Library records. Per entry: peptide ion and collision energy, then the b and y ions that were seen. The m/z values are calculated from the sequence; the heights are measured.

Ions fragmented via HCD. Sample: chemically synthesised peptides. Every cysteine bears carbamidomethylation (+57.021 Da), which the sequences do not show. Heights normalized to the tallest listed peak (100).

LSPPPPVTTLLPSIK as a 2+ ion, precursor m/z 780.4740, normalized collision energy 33
mz:147.113, intensity:14, ion:y1
mz:201.123, intensity:7, ion:b2
mz:260.197, intensity:7, ion:y2
mz:298.176, intensity:6, ion:b3
mz:347.229, intensity:3, ion:y3
mz:395.229, intensity:3, ion:b4
mz:444.282, intensity:27, ion:y4
mz:534.837, intensity:9, ion:y10++
mz:557.366, intensity:6, ion:y5
mz:583.363, intensity:100, ion:y11++
mz:631.890, intensity:62, ion:y12++
mz:680.416, intensity:70, ion:y13++
mz:872.545, intensity:7, ion:y8
mz:971.614, intensity:4, ion:y9
mz:1003.582, intensity:3, ion:b10
mz:1068.666, intensity:23, ion:y10
mz:1116.666, intensity:3, ion:b11
mz:1165.719, intensity:58, ion:y11
mz:1262.772, intensity:24, ion:y12
mz:1359.825, intensity:3, ion:y13

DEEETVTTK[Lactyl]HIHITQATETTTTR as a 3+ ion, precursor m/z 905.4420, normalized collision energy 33
mz:175.119, intensity:10, ion:y1
mz:245.077, intensity:19, ion:b2
mz:374.119, intensity:10, ion:b3
mz:377.214, intensity:1, ion:y3
mz:478.262, intensity:2, ion:y4
mz:503.162, intensity:3, ion:b4
mz:579.310, intensity:4, ion:y5
mz:604.210, intensity:3, ion:b5
mz:680.347, intensity:3, ion:y12++
mz:708.352, intensity:2, ion:y6
mz:805.418, intensity:4, ion:y14++
mz:809.400, intensity:5, ion:y7
mz:880.437, intensity:6, ion:y8
mz:905.476, intensity:100, ion:y15++
mz:953.463, intensity:1, ion:b16++
mz:956.000, intensity:6, ion:y16++
mz:1006.524, intensity:20, ion:y17++
mz:1008.496, intensity:4, ion:y9
mz:1056.058, intensity:10, ion:y18++
mz:1106.582, intensity:10, ion:y19++
mz:1109.543, intensity:23, ion:y10
mz:1171.103, intensity:4, ion:y20++
mz:1222.627, intensity:12, ion:y11
mz:1235.625, intensity:3, ion:y21++
mz:1359.686, intensity:20, ion:y12
mz:1472.770, intensity:6, ion:y13
mz:1492.691, intensity:2, ion:b12
mz:1609.829, intensity:4, ion:y14

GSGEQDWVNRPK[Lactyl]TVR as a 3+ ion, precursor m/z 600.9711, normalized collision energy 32
mz:145.061, intensity:30, ion:b2
mz:175.119, intensity:25, ion:y1
mz:202.082, intensity:9, ion:b3
mz:274.187, intensity:7, ion:y2
mz:331.125, intensity:15, ion:b4
mz:336.706, intensity:4, ion:y5++
mz:375.235, intensity:2, ion:y3
mz:414.756, intensity:13, ion:y6++
mz:459.183, intensity:1, ion:b5
mz:471.778, intensity:46, ion:y7++
mz:521.312, intensity:52, ion:y8++
mz:565.255, intensity:1, ion:b10++
mz:574.210, intensity:2, ion:b6
mz:575.351, intensity:1, ion:y4
mz:614.352, intensity:100, ion:y9++
mz:671.865, intensity:93, ion:y10++
mz:713.839, intensity:1, ion:b12++
mz:735.894, intensity:98, ion:y11++
mz:760.290, intensity:1, ion:b7
mz:800.416, intensity:26, ion:y12++
mz:828.926, intensity:60, ion:y13++
mz:859.358, intensity:1, ion:b8
mz:872.442, intensity:1, ion:y14++

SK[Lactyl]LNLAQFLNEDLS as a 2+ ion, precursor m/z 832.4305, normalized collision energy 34
mz:219.134, intensity:22, ion:y2
mz:288.155, intensity:100, ion:b2
mz:401.239, intensity:50, ion:b3
mz:487.769, intensity:4, ion:b8++
mz:515.282, intensity:29, ion:b4
mz:577.246, intensity:4, ion:y5
mz:628.366, intensity:57, ion:b5
mz:699.404, intensity:27, ion:b6
mz:827.462, intensity:33, ion:b7
mz:974.531, intensity:26, ion:b8
mz:1087.615, intensity:12, ion:b9

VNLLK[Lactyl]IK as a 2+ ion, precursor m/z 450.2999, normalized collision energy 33
mz:147.113, intensity:39, ion:y1
mz:214.119, intensity:75, ion:b2
mz:260.197, intensity:41, ion:y2
mz:327.203, intensity:11, ion:b3
mz:460.313, intensity:100, ion:y3
mz:573.397, intensity:63, ion:y4
mz:640.403, intensity:18, ion:b5
mz:686.481, intensity:63, ion:y5
mz:800.524, intensity:63, ion:y6

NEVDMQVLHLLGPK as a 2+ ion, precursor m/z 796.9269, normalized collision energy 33
mz:147.113, intensity:4, ion:y1
mz:244.093, intensity:100, ion:b2
mz:244.166, intensity:14, ion:y2
mz:301.187, intensity:34, ion:y3
mz:343.161, intensity:32, ion:b3
mz:414.271, intensity:20, ion:y4
mz:458.188, intensity:22, ion:b4
mz:502.816, intensity:2, ion:y9++
mz:527.355, intensity:20, ion:y5
mz:568.336, intensity:7, ion:y10++
mz:589.229, intensity:5, ion:b5
mz:625.850, intensity:8, ion:y11++
mz:664.414, intensity:36, ion:y6
mz:675.384, intensity:8, ion:y12++
mz:717.287, intensity:4, ion:b6
mz:739.905, intensity:2, ion:y13++
mz:777.498, intensity:42, ion:y7
mz:816.356, intensity:3, ion:b7
mz:876.567, intensity:37, ion:y8
mz:1004.625, intensity:26, ion:y9
mz:1066.499, intensity:4, ion:b9
mz:1135.666, intensity:21, ion:y10
mz:1179.583, intensity:5, ion:b10
mz:1250.693, intensity:52, ion:y11
mz:1292.667, intensity:5, ion:b11
mz:1349.761, intensity:17, ion:y12